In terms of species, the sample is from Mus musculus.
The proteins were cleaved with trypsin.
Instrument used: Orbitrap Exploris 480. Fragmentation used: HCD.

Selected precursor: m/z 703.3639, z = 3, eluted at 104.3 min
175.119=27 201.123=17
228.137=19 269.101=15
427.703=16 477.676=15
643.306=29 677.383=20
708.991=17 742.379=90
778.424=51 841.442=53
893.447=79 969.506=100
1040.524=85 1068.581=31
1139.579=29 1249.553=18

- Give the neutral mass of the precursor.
  Using (m/z − 1.00728) × 3, the mass is 2107.070 Da.

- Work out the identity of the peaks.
  175.119 [y1], 228.137 [internal VQ], 643.306 [b5], 677.383 [y5], 742.379 [b6], 778.424 [y6], 841.442 [b7], 893.447 [y7], 969.506 [b8], 1040.524 [y8], 1068.581 [b9], 1139.579 [y9]

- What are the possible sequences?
  LERDEVVQVFDTNQFIR (firm, 99%)

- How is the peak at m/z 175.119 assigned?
  What appears at m/z 175.119 is y1, namely the last residue (R), charge 1+.

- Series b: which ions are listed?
  b5, b6, b7, b8 and b9.

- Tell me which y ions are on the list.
  y1, y5, y6, y7, y8 and y9.